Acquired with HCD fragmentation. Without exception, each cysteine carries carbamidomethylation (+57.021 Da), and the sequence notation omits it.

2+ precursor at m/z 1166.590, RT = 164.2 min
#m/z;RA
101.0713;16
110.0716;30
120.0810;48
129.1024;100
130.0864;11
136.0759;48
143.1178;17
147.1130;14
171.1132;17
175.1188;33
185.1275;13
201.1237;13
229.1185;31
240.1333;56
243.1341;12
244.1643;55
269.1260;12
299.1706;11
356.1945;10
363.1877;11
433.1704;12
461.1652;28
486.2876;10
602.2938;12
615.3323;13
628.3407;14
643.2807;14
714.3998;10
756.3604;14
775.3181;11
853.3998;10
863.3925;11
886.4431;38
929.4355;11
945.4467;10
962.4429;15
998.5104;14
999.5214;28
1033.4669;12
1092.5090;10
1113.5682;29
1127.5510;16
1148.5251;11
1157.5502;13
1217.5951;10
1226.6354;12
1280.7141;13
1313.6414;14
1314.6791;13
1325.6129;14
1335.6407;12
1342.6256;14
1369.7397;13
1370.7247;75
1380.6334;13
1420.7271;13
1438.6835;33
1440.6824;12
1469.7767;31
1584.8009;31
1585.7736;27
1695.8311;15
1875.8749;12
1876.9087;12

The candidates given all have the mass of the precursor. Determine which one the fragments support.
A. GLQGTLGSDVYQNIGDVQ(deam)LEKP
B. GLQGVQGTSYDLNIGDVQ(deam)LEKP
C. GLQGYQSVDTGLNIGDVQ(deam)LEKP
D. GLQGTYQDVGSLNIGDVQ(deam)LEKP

(D)

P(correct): 99%
Marked peaks:
  244.1643 y2
  486.2876 y4
  615.3323 y5
  714.3998 y6
  886.4431 y8
  999.5214 y9
  1113.5682 y10
  1226.6354 y11
  1370.7247 y13
  1469.7767 y14
  1584.8009 y15
  171.1132 b2
  299.1706 b3
  356.1945 b4
  863.3925 b8
  962.4429 b9
  1695.8311 y16-NH3
  602.2938 b6-H2O
  945.4467 b9-NH3
  143.1178 a2
  101.0713 immonium Q
  136.0759 immonium Y